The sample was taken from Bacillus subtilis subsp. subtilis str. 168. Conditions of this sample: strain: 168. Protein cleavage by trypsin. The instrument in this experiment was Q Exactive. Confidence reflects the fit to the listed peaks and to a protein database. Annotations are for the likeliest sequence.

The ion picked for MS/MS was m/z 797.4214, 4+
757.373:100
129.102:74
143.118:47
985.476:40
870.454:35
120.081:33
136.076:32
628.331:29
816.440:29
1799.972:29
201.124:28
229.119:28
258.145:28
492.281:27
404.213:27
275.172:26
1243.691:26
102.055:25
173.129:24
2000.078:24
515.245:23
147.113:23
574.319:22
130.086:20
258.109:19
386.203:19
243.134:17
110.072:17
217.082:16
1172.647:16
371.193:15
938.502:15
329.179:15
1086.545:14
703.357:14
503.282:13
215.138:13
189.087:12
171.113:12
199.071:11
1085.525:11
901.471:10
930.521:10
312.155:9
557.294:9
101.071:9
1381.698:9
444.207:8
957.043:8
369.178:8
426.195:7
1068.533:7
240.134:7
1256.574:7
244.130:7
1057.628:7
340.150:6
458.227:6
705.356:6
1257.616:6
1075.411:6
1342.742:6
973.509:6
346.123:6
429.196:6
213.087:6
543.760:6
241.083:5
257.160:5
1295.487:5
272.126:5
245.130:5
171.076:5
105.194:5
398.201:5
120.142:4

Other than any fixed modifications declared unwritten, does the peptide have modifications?
No modifications to list.

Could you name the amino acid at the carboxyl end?
Lysine, symbol K.

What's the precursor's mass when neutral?
Mass (neutral) 3185.656 Da, computed as (m/z − 1.00728) × 4.

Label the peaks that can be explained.
147.113 (y1 +K); 275.172 (y2 +Q); 404.213 (y3 +E); 503.282 (y4 +V); 574.319 (y5 +A); 703.357 (y6 +E); 816.440 (y7 +L); 1057.628 (y9 +KI); 1172.647 (y10 +D); 1243.691 (y11 +A); 1342.742 (y12 +V); 1799.972 (y16); 957.043 (y17++ +L); 2000.078 (y18 +S); 329.179 (b3 +KAE); 444.207 (b4 +D); 515.245 (b5 +A); 628.331 (b6 +L); 757.373 (b7 +E); 870.454 (b8 +I); 985.476 (b9 +D); 1086.545 (b10 +T); 543.760 (b10++); 129.102 (y1-H2O); 130.086 (y1-NH3); 257.160 (y2-H2O); 258.145 (y2-NH3); 386.203 (y3-H2O); 557.294 (y5-NH3); 312.155 (b3-NH3); 426.195 (b4-H2O); 1068.533 (b10-H2O); 143.118 (int(VA-CO)); 171.076 (int(TS-H2O)); 171.113 (int(VA)); 173.129 (int(SL-CO)); 189.087 (int(TS)); 199.071 (int(DT-H2O)); 201.124 (int(SL)); 215.138 (int(LE-CO)); 217.082 (int(DT)); 229.119 (int(ID)); 243.134 (int(LE)); 244.130 (int(DK)); 258.109 (int(QE)); 371.193 (int(IQE)); 429.196 (int(EDAL)); 458.227 (int(SIQE)); 101.071 (immonium Q); 102.055 (immonium E)

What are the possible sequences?
KAEDALEIDTTSLSIQEVADKILEAVEQK [99%]

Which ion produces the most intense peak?
The ion b7 gives the peak at m/z 757.373; it corresponds to the first 7 residues (KAEDALE), charge 1+.

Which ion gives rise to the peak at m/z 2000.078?
What appears at m/z 2000.078 is y18, namely the last 18 residues (SLSIQEVADKILEAVEQK), charge 1+.

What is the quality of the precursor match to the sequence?
Referenced to the computed m/z of 797.4211, the error is +0.3 ppm.

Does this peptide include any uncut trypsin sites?
The count is 2, after K1 and K21.